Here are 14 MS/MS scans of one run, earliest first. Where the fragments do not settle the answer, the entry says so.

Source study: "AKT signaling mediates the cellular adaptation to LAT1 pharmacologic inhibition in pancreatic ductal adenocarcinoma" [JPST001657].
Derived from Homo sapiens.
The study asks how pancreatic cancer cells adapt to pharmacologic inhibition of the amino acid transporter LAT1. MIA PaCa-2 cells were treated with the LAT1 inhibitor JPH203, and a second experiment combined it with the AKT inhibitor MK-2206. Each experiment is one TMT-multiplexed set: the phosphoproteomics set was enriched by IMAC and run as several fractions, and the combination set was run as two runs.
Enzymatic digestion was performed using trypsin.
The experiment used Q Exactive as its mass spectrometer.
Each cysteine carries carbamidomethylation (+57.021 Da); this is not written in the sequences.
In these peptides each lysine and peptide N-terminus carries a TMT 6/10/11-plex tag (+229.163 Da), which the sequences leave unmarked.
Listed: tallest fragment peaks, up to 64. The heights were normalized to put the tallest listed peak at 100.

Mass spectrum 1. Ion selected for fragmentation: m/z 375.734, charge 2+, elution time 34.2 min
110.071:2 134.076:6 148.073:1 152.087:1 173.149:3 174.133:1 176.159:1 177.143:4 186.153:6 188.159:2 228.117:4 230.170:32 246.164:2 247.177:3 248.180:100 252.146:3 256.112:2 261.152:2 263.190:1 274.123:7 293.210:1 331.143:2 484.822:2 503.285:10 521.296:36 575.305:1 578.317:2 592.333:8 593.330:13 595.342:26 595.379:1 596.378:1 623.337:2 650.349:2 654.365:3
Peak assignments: no assignments
Plausible peptides: no peptide assigned

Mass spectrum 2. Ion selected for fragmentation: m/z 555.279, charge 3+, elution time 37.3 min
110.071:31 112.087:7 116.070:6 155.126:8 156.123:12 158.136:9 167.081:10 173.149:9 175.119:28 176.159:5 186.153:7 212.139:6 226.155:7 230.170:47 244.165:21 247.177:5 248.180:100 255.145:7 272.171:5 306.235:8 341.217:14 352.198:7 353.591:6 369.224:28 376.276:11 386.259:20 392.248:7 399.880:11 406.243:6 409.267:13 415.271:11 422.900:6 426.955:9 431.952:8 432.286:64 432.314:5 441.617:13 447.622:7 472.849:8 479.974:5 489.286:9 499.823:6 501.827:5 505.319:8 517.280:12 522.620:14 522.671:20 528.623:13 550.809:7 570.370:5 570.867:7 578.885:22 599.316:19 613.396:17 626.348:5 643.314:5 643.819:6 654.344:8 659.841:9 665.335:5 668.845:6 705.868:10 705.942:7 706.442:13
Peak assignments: no assignments
Plausible peptides: no reliable match

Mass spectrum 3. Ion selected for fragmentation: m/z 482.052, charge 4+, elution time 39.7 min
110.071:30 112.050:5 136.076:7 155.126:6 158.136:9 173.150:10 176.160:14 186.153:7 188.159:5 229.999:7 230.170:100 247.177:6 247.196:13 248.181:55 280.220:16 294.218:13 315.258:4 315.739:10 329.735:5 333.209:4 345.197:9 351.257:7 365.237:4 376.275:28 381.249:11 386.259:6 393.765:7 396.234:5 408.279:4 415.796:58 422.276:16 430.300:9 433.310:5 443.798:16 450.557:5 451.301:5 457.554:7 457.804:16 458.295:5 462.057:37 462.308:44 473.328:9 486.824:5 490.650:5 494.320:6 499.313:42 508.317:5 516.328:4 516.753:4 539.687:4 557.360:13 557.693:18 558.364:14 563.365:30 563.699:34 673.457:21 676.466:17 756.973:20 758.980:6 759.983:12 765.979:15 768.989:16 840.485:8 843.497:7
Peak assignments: 230.17 whole tag | 294.22 b_1++ | 329.74 b_2++ | 376.28 y_1 | 393.77 b_4++ | 415.80 y_3++ | 422.28 b_5++ | 457.55 precursor-H3PO4++++ | 457.80 precursor-H3PO4++++ isotope | 499.31 b_7-H3PO4++
Plausible peptides: {"KAAGGAT[Phospho]PKK": "toss-up"}

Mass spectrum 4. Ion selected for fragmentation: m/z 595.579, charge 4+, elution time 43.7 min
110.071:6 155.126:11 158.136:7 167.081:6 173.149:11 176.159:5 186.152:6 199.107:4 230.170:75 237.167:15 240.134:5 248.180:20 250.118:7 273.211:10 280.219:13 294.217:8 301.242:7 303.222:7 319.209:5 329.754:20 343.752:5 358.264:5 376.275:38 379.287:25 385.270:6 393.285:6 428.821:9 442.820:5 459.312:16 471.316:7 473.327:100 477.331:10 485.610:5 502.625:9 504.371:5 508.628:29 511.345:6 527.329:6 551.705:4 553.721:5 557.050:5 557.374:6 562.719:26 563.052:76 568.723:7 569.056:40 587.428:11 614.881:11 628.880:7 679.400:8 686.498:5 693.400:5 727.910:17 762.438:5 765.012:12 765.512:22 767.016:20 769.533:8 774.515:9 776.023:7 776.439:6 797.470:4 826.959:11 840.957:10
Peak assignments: no assignments
Plausible peptides: no reliable match

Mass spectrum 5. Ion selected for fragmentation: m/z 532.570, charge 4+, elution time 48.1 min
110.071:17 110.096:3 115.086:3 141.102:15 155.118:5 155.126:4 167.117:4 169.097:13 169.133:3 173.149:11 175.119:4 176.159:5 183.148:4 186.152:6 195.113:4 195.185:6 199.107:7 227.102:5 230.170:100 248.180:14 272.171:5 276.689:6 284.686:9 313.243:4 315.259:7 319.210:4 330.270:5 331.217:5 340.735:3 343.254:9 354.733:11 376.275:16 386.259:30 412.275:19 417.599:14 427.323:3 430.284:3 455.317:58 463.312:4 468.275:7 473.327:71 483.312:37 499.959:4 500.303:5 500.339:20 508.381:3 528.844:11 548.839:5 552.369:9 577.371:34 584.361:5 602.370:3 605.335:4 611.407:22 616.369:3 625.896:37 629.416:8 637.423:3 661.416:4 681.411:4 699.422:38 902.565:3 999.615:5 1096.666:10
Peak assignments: no assignments
Plausible peptides: no peptide assigned

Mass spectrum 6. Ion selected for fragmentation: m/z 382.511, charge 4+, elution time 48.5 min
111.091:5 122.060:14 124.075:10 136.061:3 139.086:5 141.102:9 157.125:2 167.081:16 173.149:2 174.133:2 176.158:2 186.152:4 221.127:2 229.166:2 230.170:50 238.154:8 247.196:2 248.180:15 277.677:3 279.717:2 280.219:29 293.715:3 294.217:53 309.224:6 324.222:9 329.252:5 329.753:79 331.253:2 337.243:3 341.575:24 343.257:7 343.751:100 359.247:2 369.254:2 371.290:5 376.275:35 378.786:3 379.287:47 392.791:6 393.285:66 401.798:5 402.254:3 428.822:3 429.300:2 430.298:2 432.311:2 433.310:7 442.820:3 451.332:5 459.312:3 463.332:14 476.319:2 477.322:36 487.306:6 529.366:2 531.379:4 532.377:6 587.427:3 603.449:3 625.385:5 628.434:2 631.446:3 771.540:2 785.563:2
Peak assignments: no assignments
Plausible peptides: unidentified

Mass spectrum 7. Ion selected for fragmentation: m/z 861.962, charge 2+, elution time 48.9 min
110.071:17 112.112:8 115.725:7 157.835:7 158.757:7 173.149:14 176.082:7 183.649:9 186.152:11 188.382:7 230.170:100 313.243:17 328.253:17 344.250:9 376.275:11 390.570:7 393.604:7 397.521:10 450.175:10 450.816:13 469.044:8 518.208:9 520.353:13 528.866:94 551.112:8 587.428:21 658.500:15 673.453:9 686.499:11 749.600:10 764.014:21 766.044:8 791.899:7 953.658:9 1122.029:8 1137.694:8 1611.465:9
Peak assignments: 230.17 whole tag | 376.28 y_1 | 587.43 b_1 | 658.50 a_2 | 686.50 b_2
Plausible peptides: {"KVT[Phospho]GANT[Phospho]GK": "toss-up"}

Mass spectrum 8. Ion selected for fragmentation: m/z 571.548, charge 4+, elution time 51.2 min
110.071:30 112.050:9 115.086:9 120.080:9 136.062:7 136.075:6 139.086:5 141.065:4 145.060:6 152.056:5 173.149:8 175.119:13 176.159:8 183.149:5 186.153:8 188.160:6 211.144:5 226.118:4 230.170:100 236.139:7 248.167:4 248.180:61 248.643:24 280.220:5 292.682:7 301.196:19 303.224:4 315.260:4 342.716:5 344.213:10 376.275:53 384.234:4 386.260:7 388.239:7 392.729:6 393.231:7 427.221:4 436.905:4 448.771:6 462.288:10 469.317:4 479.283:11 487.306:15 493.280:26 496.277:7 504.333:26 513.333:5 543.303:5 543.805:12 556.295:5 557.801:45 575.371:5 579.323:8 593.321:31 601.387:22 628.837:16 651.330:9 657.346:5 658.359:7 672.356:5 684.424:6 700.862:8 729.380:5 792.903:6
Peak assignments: no assignments
Plausible peptides: not identified

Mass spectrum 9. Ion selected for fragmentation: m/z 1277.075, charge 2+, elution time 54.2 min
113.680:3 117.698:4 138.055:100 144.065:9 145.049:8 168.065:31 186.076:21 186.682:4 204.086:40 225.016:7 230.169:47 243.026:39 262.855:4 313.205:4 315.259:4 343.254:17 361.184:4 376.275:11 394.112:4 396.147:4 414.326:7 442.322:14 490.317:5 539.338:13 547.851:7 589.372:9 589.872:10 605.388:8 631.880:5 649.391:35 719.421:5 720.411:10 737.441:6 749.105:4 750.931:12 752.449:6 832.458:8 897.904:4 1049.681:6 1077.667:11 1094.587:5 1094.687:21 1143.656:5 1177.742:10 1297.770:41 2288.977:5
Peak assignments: no assignments
Plausible peptides: not identified

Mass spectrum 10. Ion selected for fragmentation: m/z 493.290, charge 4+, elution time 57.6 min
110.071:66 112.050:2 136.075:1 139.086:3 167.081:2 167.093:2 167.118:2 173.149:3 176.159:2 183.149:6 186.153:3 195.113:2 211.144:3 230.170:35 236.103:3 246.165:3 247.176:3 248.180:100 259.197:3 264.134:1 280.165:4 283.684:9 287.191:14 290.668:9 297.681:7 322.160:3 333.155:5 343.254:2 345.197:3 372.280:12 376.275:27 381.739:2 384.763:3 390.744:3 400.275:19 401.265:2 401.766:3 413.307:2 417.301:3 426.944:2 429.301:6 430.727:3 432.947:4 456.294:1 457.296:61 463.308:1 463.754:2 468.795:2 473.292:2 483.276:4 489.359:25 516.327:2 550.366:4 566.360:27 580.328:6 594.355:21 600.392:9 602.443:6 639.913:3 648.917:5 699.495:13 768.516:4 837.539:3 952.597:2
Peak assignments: no assignments
Plausible peptides: no peptide assigned

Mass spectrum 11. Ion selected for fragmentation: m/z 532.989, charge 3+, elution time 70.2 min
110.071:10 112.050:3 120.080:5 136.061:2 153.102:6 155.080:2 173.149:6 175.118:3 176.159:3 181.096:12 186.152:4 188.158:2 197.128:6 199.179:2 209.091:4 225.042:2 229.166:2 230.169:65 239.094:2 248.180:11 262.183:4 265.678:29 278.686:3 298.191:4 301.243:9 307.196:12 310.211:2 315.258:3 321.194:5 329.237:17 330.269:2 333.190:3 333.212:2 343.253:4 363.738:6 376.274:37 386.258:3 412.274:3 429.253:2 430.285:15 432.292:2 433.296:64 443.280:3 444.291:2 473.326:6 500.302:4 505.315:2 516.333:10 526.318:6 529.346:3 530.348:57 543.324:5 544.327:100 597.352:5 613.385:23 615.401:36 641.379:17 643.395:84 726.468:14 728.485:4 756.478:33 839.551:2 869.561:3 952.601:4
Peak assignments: no assignments
Plausible peptides: not identified

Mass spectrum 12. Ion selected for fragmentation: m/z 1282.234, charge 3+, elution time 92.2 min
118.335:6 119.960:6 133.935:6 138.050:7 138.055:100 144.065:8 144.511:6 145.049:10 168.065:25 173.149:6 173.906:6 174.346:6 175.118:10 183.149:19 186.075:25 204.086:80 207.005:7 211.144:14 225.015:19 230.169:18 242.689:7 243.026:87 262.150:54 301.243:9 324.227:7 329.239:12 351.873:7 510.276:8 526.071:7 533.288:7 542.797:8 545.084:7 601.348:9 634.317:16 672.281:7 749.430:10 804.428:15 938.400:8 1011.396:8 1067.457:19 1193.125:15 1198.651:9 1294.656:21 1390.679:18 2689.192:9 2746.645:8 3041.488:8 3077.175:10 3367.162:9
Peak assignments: no assignments
Plausible peptides: no confident match

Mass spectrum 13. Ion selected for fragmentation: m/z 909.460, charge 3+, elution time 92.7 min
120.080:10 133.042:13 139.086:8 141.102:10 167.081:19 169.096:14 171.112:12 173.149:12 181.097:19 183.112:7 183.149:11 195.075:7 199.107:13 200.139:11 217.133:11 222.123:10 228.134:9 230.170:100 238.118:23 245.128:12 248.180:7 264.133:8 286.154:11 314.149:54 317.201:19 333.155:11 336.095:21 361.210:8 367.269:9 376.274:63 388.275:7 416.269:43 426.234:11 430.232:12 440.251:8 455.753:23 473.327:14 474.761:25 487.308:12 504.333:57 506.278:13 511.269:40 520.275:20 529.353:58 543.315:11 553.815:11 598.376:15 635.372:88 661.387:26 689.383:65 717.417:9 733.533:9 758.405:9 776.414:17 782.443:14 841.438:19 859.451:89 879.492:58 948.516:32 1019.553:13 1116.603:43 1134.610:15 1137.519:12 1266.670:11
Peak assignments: no assignments
Plausible peptides: none found

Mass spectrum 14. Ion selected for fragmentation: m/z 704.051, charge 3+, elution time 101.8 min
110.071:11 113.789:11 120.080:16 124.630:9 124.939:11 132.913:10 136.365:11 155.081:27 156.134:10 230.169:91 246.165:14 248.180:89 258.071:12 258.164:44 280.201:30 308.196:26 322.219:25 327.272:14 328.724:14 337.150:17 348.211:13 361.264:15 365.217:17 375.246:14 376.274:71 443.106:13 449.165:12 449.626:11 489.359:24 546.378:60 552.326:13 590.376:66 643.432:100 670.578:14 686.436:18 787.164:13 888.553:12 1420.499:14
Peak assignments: no assignments
Plausible peptides: unknown